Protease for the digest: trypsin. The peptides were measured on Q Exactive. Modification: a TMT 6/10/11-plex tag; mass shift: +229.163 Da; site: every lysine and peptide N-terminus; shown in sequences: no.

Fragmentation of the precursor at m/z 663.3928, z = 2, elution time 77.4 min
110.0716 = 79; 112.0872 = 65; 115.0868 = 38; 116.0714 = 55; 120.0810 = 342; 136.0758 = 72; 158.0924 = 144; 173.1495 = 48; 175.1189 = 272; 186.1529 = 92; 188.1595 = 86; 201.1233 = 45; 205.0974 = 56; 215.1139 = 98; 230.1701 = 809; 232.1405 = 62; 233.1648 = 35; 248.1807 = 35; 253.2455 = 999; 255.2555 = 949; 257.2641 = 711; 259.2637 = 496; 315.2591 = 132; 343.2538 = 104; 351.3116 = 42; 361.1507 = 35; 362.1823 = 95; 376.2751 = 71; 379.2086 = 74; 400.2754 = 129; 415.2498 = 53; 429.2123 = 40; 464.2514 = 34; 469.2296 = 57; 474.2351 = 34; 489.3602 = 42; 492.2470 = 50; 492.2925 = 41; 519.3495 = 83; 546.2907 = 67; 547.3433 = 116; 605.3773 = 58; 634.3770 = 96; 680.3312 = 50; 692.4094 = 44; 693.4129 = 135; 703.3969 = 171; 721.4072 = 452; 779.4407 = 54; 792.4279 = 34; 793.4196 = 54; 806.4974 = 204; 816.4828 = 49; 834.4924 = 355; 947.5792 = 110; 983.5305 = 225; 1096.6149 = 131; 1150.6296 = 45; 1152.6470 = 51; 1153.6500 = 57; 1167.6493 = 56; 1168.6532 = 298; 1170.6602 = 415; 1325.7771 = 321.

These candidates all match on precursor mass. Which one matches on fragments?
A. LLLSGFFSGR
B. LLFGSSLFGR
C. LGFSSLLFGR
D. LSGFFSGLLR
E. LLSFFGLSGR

Select C (LGFSSLLFGR). Matching b and y ions: 4 for A, 8 for B, 15 for C, 5 for D and 4 for E.

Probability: 99%
Assigned peaks: 112.0872 R-17 immonium, 120.0810 F immonium, 158.0924 y1-17, 175.1189 y1, 215.1139 y2-17, 230.1701 intact tag, 232.1405 y2, 315.2591 a1, 343.2538 b1, 362.1823 y3-17, 379.2086 y3, 400.2754 b2, 492.2925 y4, 519.3495 a3, 547.3433 b3, 605.3773 y5, 634.3770 b4, 692.4094 y6, 693.4129 a5, 703.3969 b5-18, 721.4072 b5, 779.4407 y7, 806.4974 a6, 816.4828 b6-18, 834.4924 b6, 947.5792 b7, 983.5305 y9, 1325.7771 precursor